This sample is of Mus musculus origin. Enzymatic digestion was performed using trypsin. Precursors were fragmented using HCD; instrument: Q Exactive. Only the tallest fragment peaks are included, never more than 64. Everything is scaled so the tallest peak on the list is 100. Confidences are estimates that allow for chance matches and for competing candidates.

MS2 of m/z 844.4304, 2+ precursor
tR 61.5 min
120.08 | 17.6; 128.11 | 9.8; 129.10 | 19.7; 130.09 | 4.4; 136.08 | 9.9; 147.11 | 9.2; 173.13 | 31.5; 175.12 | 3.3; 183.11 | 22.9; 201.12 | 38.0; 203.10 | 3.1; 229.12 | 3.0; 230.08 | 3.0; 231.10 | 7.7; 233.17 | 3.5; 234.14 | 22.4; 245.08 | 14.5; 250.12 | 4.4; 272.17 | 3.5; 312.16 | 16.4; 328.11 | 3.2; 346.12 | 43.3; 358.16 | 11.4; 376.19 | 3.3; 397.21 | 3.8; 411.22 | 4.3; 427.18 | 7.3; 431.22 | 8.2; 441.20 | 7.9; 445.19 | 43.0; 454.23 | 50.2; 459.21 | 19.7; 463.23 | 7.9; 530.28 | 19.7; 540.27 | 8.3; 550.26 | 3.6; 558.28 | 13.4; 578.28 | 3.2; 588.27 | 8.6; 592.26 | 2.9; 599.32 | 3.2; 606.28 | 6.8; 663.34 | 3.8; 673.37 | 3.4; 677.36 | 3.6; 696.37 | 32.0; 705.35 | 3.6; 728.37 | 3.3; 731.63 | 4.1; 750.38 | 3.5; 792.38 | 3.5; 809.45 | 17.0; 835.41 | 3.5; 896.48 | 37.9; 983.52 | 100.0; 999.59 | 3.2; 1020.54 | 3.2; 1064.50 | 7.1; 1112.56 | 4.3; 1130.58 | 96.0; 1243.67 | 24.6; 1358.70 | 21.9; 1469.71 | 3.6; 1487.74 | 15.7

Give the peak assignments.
{"147.11": "y1 +K", "234.14": "y2 +S", "397.21": "y3 +Y", "454.23": "y4 +G", "696.37": "y5 +K[GG]", "809.45": "y6 +L", "896.48": "y7 +S", "983.52": "y8 +S", "1130.58": "y9 +F", "1243.67": "y10 +L", "1358.70": "y11 +D", "1487.74": "y12 +E", "201.12": "b2 +VT", "445.19": "b4 +ED", "558.28": "b5 +L", "705.35": "b6 +F", "792.38": "b7 +S", "129.10": "y1-H2O", "130.09": "y1-NH3", "183.11": "b2-H2O", "312.16": "b3-H2O", "427.18": "b4-H2O", "540.27": "b5-H2O", "173.13": "a2", "530.28": "a5", "203.10": "int TE-CO", "229.12": "int DL", "231.10": "int TE", "245.08": "int ED", "328.11": "int TED-H2O", "346.12": "int TED", "358.16": "int EDL", "376.19": "int DLF", "459.21": "int TEDL", "463.23": "int K[GG]GY", "550.26": "int K[GG]GYS", "120.08": "immonium F", "136.08": "immonium Y"}

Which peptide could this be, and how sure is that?
VTEDLFSSLK[GG]GYSK [very high]